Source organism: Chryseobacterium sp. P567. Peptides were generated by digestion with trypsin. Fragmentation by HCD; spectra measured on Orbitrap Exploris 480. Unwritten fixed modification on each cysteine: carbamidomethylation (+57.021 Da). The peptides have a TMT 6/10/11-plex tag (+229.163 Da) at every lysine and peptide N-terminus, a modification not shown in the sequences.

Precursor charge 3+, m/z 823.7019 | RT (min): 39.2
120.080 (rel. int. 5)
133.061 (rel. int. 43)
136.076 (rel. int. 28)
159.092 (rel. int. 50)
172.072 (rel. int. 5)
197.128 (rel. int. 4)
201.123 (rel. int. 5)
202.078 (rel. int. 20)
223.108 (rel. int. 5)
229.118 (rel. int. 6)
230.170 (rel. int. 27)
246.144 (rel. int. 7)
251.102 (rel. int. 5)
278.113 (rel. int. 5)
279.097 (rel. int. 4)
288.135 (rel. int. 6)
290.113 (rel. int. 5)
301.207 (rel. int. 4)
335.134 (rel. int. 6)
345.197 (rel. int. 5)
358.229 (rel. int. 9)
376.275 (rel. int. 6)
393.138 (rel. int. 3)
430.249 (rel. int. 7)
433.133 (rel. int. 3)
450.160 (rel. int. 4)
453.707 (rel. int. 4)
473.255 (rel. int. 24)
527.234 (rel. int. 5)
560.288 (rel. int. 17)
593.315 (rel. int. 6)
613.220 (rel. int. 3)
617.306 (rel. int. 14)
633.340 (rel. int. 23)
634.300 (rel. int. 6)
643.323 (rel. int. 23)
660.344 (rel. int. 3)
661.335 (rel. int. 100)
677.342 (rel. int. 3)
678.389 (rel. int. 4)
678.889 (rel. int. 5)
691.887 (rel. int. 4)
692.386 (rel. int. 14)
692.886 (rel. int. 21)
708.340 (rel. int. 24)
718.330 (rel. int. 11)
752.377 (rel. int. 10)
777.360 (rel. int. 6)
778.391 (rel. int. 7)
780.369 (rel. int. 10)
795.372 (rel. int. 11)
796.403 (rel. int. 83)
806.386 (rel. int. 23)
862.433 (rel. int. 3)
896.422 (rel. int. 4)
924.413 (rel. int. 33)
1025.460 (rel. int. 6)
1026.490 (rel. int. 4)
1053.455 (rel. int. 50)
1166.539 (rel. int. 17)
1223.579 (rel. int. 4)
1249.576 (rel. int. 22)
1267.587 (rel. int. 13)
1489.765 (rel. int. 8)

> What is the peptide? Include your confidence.
AEYDSEELTWASYGNYDLN, 99%

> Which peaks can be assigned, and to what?
133.061  y(1)
136.076  Imm-Y
159.092  Imm-W
229.118  y(2)-NH3
230.170  cleaved tag
246.144  y(2)
301.207  b(1)
335.134  internal YGN
393.138  internal NYD
430.249  b(2)
450.160  internal GNYD
593.315  b(3)
708.340  b(4)
777.360  b(5)-H2O
795.372  b(5)
896.422  a(6)
924.413  b(6)
1025.460  a(7)
1053.455  b(7)
1166.539  b(8)
1249.576  b(9)-H2O
1267.587  b(9)

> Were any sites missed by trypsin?
Count: 0.